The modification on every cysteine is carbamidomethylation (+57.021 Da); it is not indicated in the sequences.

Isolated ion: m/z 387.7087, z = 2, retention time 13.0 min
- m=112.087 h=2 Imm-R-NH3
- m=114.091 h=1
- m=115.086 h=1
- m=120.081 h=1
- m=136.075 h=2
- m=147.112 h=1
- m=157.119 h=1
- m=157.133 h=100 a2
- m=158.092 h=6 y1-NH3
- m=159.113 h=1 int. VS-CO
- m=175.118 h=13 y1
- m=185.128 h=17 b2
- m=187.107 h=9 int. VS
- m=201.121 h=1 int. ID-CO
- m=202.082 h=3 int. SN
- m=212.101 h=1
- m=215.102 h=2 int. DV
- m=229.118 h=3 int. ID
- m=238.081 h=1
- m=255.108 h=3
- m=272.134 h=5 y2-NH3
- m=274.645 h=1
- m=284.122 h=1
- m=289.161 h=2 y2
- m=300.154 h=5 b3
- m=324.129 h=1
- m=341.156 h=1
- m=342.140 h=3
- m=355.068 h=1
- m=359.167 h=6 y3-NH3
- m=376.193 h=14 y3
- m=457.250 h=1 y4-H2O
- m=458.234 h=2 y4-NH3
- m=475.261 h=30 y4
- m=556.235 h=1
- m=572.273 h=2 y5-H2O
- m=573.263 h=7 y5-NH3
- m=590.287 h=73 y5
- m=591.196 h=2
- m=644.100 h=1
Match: AIDVSNR
Posterior probability: 0.95
Modified residues: none | Theoretical neutral mass: 773.4032 Da | Mass error: -0.4 ppm | Share of listed intensity explained: 92% | Cleavages seen: 5 of 6 | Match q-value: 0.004

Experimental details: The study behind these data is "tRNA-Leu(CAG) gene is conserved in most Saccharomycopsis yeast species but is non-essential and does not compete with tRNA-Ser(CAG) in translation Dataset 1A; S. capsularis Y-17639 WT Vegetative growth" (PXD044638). Organism(s): Saccharomycopsis capsularis. The peptides result from digestion with trypsin. For these measurements the instrument was Q Exactive and fragmentation was done by HCD.